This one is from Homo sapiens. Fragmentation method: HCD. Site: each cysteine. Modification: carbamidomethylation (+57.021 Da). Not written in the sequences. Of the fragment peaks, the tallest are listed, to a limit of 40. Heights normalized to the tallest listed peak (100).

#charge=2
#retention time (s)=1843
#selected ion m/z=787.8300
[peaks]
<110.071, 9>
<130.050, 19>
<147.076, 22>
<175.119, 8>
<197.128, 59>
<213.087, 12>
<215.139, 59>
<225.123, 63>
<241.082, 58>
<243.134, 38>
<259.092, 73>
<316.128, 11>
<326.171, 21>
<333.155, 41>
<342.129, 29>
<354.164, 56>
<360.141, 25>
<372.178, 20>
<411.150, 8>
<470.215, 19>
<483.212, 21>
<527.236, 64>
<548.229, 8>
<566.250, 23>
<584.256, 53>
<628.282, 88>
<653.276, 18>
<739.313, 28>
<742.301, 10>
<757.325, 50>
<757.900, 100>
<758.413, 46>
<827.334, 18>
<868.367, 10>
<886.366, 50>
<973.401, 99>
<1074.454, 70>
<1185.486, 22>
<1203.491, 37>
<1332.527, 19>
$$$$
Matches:
1. ELEETSEETGHWQ: 99%
Error: -4.9 ppm
Matched intensity: 78%
Backbone bonds with an ion: 11 of 12
Protein match: Cingulin (CGN, Q9P2M7)
Residues whose order the peaks leave open: E1-L2
Ions assigned: 147.076 y1 +Q; 333.155 y2 +W; 470.215 y3 +H; 527.236 y4 +G; 628.282 y5 +T; 757.325 y6 +E; 886.366 y7 +E; 973.401 y8 +S; 1074.454 y9 +T; 1203.491 y10 +E; 1332.527 y11 +E; 243.134 b2 +EL; 372.178 b3 +E; 130.050 y1-NH3; 316.128 y2-NH3; 739.313 y6-H2O; 868.367 y7-H2O; 1185.486 y10-H2O; 225.123 b2-H2O; 354.164 b3-H2O; 483.212 b4-H2O; 584.256 b5-H2O; 215.139 a2; 241.082 internal EE-H2O; 259.092 internal EE; 342.129 internal EET-H2O; 360.141 internal EET; 110.071 imm. H